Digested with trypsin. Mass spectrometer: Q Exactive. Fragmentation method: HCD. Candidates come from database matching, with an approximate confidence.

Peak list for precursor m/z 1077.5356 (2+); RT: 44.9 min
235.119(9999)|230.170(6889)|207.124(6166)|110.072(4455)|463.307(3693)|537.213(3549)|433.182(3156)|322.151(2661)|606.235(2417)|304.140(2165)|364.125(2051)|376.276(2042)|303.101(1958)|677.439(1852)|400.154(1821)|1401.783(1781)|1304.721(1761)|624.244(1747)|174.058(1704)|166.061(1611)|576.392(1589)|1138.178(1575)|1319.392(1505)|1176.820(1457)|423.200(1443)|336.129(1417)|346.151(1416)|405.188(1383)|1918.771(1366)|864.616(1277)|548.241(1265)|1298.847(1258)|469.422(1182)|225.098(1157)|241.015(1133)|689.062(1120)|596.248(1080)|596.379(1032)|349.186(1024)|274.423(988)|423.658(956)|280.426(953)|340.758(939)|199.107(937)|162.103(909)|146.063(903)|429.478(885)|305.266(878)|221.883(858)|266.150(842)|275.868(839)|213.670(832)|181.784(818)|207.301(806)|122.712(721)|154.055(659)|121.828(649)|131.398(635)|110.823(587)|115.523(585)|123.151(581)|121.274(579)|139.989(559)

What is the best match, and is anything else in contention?
(ac)-MEPHSEPPATATGETISK(tmt) [0.99]

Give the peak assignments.
  110.072 imm. H
  146.063 a1
  174.058 b1
  230.170 intact tag
  266.150 int(PPA)
  303.101 b2
  304.140 int(PHS-H2O)
  322.151 int(PHS)
  376.276 y1
  400.154 b3
  463.307 y2
  537.213 b4
  576.392 y3
  596.248 a5
  606.235 b5-H2O
  624.244 b5
  677.439 y4
  1304.721 y11
  1401.783 y12

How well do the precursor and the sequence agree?
A theoretical m/z of 1077.5329 puts the error at +2.5 ppm.

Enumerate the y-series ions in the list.
y1, y2, y3, y4, y11 and y12.

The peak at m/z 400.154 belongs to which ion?
The peak at m/z 400.154 comes from b3, that is, the first 3 residues (MEP), charge 1+.